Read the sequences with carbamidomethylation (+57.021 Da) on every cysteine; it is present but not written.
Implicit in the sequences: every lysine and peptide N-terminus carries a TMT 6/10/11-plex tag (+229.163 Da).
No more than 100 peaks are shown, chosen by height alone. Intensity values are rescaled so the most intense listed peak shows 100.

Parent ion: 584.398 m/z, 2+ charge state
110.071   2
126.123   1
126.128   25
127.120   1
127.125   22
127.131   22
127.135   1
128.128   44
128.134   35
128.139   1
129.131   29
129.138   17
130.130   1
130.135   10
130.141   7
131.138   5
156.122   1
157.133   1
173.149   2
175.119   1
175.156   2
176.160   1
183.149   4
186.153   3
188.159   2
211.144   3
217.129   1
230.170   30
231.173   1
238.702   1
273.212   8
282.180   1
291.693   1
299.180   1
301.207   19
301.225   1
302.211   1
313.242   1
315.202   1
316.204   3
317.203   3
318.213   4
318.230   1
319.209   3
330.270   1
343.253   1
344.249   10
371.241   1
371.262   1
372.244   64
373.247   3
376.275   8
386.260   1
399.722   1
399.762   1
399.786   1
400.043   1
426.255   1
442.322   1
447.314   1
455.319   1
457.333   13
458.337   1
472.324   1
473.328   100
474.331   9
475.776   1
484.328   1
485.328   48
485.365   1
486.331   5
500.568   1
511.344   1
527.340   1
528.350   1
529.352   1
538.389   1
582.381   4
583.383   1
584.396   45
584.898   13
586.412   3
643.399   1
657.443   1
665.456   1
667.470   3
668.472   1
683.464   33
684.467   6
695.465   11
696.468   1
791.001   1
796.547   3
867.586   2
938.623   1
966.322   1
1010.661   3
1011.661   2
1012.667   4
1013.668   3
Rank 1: AAIPIPK (99%)
Molecular formula: C50[13C]8H100N10[15N]2O12
Matched intensity: 92%
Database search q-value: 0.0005
Fragment annotation: reporter ion 126.12 | reporter ion 126.13 | reporter ion 127.12 | reporter ion 127.13 | reporter ion 127.13 | reporter ion 127.14 | reporter ion 128.13 | reporter ion 128.13 | reporter ion 128.14 | reporter ion 129.13 | reporter ion 129.14 | reporter ion 130.13 | reporter ion 130.14 | reporter ion 130.14 | reporter ion 131.14 | internal IP-28 183.15 | internal IP 211.14 | tag ion 230.17 | tag ion 13C 231.17 | a1 273.21 | internal AIP 282.18 | b1 301.21 | b1 13C 302.21 | a2 344.25 | b2 372.24 | b2 13C 373.25 | y1 376.28 | y2-18 455.32 | a3 457.33 | a3 13C 458.34 | y2 473.33 | y2 13C 474.33 | b3 485.33 | b3 13C 486.33 | b4 582.38 | b4 13C 583.38 | precursor^2+ 584.40 | precursor^2+ 13C 584.90 | y3 586.41 | y4-18 665.46 | a5 667.47 | a5 13C 668.47 | y4 683.46 | y4 13C 684.47 | b5 695.47 | b5 13C 696.47 | y5 796.55 | y6 867.59

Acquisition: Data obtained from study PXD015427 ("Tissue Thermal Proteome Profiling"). The sample was sourced from Rattus norvegicus. Enzyme: trypsin. How were the spectra acquired? On Q Exactive, using HCD.